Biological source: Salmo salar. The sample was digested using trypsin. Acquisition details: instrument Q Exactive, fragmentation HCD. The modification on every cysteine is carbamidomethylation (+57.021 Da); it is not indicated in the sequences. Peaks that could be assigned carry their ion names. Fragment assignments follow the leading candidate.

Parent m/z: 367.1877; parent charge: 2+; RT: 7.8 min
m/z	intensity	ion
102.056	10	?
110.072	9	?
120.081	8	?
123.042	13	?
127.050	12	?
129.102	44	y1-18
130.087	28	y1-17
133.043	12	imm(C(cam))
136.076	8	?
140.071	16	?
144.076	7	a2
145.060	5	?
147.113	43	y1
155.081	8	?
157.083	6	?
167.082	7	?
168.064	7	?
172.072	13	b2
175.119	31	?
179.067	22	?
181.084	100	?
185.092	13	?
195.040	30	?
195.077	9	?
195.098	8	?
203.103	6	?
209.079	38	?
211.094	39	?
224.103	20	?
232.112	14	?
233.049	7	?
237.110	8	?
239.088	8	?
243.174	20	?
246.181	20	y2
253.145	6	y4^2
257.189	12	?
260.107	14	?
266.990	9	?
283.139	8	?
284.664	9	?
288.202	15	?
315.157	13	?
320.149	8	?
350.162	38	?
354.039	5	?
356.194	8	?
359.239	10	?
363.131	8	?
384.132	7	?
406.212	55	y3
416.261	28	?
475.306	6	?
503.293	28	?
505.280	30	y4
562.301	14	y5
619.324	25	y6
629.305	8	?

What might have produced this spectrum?
NGGVCVK
Estimated confidence: confident, 99%

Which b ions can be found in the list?
b2.

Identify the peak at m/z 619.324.
The signal at m/z 619.324 is annotated y6: the last 6 residues (GGVCVK), charge 1+.

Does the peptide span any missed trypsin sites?
Count: 0.